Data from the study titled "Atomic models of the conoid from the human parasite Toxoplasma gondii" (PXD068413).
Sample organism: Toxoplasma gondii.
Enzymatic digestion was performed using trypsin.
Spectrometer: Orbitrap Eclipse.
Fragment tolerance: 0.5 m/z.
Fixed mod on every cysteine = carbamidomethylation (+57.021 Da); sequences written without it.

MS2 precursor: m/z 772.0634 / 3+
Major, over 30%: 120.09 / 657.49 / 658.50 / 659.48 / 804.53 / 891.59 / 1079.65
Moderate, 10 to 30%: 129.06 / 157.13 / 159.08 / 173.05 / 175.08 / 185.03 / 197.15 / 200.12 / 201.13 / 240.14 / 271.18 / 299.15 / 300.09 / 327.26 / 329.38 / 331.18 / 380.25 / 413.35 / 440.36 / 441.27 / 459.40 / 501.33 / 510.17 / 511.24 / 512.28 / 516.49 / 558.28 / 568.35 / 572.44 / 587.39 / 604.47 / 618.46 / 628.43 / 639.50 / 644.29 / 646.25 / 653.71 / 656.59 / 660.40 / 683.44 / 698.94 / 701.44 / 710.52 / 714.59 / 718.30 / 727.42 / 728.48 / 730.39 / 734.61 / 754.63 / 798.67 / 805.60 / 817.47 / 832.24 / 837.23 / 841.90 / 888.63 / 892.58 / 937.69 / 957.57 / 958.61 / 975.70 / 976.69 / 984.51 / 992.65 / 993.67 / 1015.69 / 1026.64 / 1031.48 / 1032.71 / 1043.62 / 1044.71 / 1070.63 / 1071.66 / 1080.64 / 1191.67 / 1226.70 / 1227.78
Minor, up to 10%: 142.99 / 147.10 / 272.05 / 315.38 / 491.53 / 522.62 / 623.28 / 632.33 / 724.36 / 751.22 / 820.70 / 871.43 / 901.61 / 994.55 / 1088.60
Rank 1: AAGVSSLACASLFSTSFPTQLAK, 99%
Mass error: +0.4 ppm
Explained intensity: 39%
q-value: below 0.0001
Taxon: Toxoplasma gondii
Measured neutral mass: 2313.168 Da
Fragment ions: {"imm(F)": 120.09, "y1+": 147.10, "b3+ or y2-H2O+": 200.12, "b4+": 299.15, "y6++ or b8++": 329.38, "y4+": 459.40, "b7-H2O+": 568.35, "b13++": 618.46, "y6-H2O+ or b8-H2O+": 639.50, "y6+": 657.49, "y6+ iso1": 658.50, "y7+": 804.53, "y7+ iso1": 805.60, "b9+": 817.47, "y8+": 891.59, "y8+ iso1": 892.58, "y9+": 992.65, "y9+ iso1": 993.67, "b12-H2O+": 1070.63, "b12-H2O+ iso1": 1071.66, "y10+": 1079.65, "y10+ iso1": 1080.64, "b12+": 1088.60, "y11+": 1226.70}